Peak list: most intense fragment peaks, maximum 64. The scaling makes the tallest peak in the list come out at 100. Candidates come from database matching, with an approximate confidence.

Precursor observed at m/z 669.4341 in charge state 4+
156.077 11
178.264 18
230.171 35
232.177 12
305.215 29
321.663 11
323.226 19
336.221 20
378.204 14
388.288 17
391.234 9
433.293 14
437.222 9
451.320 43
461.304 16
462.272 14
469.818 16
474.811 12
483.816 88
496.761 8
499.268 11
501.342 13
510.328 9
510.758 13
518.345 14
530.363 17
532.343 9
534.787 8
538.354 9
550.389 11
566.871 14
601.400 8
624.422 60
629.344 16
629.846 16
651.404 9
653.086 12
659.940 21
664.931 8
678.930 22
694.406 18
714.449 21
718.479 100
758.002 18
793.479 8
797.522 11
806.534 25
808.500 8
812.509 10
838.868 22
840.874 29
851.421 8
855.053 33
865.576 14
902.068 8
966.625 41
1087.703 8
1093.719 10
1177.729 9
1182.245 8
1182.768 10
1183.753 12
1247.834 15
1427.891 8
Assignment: [TMTpro]-QK[TMTpro]TPPPVAPK[TMTpro]PAVK[TMTpro]
Assignment confidence: confident, 99%
Mods: a TMTpro tag on the N-terminus, a TMTpro tag on K2, a TMTpro tag on K10 and a TMTpro tag on K14
Explained intensity: 57%
Bond coverage: 9 of 13
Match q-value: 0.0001
Protein: Synaptopodin-2 (Synpo2, Q91YE8)
Residues: 742-755
Precursor neutral mass: 2673.707 Da
Order not fixed by the main ion series: Q1-K2, P6-V7, P9-K10, P11-A12
Fragment ions: 305.22 is cleaved tag, 391.23 is int. PPPV, 433.29 is b2 2+, 451.32 is y1, 462.27 is int. PPPVA, 474.81 is b3-H2O 2+, 483.82 is b3 2+, 530.36 is int. PK[TMTpro], 532.34 is b4 2+, 550.39 is y2, 601.40 is int. APK[TMTpro], 624.42 is y6 2+, 653.09 is b10 3+, 659.94 is y7 2+, 664.93 is precursor-H2O 4+, 678.93 is b7 2+, 714.45 is b8 2+, 718.48 is y4, 758.00 is y9 2+, 797.52 is int. PVAPK[TMTpro], 806.53 is y10 2+, 855.05 is y11 2+, 865.58 is b2, 966.63 is b3, 1247.83 is y6, 1427.89 is b8

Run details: Origin (species): Mus musculus. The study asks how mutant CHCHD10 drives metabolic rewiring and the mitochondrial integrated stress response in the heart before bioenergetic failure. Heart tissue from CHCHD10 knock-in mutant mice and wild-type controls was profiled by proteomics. Protease: trypsin. The fragmentation method was HCD, and the measurements were made on Orbitrap Fusion Lumos.